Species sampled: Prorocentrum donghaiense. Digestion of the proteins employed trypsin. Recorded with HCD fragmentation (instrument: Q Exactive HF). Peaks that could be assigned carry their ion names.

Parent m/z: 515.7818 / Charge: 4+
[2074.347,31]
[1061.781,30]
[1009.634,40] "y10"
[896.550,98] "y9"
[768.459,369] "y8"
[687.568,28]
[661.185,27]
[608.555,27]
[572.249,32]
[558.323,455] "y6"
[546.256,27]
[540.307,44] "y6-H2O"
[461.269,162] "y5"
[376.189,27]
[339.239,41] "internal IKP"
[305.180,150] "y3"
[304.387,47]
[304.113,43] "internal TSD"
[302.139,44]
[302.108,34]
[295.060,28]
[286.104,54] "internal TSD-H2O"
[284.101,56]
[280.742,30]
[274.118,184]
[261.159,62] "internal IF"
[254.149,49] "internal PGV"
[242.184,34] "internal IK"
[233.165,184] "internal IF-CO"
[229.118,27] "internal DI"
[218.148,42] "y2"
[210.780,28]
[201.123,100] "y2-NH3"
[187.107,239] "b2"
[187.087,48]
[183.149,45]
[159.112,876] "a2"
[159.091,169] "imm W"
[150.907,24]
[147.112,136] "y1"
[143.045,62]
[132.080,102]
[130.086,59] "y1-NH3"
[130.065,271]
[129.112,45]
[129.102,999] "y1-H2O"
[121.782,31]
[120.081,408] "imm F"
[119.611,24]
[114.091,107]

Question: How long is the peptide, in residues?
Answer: 19 residues long.

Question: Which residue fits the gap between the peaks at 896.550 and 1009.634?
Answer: The gap equals 113.084 and corresponds to leucine or isoleucine (L/I), which has a residue mass of 113.084.

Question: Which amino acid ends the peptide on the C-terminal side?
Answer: It is lysine (K).

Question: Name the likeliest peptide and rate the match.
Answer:
  SVDWTSDIFIKPLPGVSAK (99%)